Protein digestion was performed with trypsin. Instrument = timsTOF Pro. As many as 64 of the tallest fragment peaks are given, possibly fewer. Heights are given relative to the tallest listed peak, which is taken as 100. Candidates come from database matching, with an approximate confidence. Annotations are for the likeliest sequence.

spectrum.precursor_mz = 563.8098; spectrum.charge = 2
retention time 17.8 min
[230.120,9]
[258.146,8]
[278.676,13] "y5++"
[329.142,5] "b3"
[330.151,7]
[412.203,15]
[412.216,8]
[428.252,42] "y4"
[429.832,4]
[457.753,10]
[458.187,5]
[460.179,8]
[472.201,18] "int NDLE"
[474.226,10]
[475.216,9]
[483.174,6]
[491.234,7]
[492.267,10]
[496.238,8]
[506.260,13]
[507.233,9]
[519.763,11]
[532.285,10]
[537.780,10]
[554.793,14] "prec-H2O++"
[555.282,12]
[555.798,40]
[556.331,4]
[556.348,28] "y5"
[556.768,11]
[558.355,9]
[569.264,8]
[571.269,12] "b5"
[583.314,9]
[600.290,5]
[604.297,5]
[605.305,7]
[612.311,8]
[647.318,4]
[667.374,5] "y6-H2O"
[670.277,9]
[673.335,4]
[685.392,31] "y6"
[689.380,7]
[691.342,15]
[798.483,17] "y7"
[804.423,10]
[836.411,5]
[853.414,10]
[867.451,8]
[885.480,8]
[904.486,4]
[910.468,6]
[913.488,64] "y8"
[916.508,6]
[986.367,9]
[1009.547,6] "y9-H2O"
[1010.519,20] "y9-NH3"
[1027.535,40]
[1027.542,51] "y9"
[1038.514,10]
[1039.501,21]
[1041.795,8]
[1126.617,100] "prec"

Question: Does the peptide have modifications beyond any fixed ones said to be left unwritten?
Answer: None.

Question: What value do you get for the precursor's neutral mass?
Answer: Using (m/z − 1.00728) × 2, the mass is 1125.605 Da.

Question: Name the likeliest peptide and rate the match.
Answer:
1) VNDLEKPSPK (99%)

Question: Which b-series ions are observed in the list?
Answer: b3 and b5.

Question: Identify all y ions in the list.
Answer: y4, y5, y6, y7, y8 and y9.

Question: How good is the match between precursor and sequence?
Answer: By calculation the m/z is 563.8088, which means an error of +1.8 ppm.

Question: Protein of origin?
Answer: alcohol dehydrogenase (SAMN05444388_11243, A0A1M5TUD4), residues 15 to 24.